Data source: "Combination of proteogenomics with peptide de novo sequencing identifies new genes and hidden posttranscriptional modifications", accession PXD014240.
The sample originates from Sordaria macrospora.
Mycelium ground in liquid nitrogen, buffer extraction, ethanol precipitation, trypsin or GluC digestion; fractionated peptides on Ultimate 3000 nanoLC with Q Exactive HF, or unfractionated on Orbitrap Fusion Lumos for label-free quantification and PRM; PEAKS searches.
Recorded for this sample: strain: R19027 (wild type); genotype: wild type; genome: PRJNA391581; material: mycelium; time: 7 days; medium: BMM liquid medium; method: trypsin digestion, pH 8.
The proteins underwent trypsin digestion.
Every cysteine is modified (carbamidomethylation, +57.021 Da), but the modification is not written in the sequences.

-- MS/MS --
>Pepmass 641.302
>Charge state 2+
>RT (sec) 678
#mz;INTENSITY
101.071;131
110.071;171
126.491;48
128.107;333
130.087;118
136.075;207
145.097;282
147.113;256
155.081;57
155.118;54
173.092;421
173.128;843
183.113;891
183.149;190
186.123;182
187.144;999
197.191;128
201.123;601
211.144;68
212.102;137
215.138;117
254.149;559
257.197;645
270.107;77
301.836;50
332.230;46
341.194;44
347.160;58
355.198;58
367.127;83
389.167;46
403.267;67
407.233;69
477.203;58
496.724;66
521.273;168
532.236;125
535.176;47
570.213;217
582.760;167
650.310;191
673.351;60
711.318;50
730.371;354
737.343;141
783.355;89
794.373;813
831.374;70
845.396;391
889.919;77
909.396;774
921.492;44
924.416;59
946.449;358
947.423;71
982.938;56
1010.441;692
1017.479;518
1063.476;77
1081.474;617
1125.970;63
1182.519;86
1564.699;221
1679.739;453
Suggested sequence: VTATDGSENM[Oxidation]LK (prob. 99%)
Molecular formula: C51H88N14O22S; Bonds covered: 10 of 11; Protein match: Methyltransferase type 11 domain-containing protein (SMACR_08982, A0A8S9A213); Location: 82-93
Labelled peaks:
* 147.113 = y(1)
* 407.233 = y(3)
* 521.273 = y(4)
* 650.310 = y(5)
* 737.343 = y(6)
* 794.373 = y(7)
* 909.396 = y(8)
* 1010.441 = y(9)
* 1081.474 = y(10)
* 1182.519 = y(11)
* 201.123 = b(2)
* 130.087 = y(1)-NH3
* 673.351 = y(6)-CH4SO
* 730.371 = y(7)-CH4SO
* 845.396 = y(8)-CH4SO
* 946.449 = y(9)-CH4SO
* 496.724 = y(9)-H2O 2+
* 1017.479 = y(10)-CH4SO
* 1063.476 = y(10)-H2O
* 532.236 = y(10)-H2O 2+
* 582.760 = y(11)-H2O 2+
* 183.113 = b(2)-H2O
* 254.149 = b(3)-H2O
* 355.198 = b(4)-H2O
* 173.128 = a(2)
* 145.097 = TA-CO internal
* 155.081 = TA-H2O internal
* 173.092 = TA internal
* 389.167 = TATD internal